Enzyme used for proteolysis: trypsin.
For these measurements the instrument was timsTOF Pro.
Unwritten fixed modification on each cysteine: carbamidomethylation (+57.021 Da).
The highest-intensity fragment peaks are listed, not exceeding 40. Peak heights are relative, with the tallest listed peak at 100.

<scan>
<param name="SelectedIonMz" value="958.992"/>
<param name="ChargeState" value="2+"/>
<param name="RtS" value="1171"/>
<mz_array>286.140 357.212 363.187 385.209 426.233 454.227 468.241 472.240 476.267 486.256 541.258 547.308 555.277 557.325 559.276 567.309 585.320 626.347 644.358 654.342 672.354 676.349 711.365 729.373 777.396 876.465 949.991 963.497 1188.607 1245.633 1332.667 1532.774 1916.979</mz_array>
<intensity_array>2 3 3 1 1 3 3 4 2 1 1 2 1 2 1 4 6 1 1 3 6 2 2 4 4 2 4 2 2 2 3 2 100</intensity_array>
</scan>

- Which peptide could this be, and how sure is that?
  {"LGDVSLSGPQSVTEALSEK": "high, 99%"}

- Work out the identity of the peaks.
  286.140 (b3), 357.212 (a4), 363.187 (y3), 385.209 (b4), 454.227 (b5-H2O), 472.240 (b5), 476.267 (y4), 547.308 (y5), 557.325 (a6), 567.309 (b6-H2O), 585.320 (b6), 644.358 (a7), 654.342 (b7-H2O), 672.354 (b7), 676.349 (y6), 711.365 (b8-H2O), 729.373 (b8), 777.396 (y7), 876.465 (y8), 949.991 (parent-H2O++), 963.497 (y9), 1188.607 (y11), 1245.633 (y12), 1332.667 (y13), 1532.774 (y15), 1916.979 (parent)

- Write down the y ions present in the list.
  y3, y4, y5, y6, y7, y8, y9, y11, y12, y13 and y15.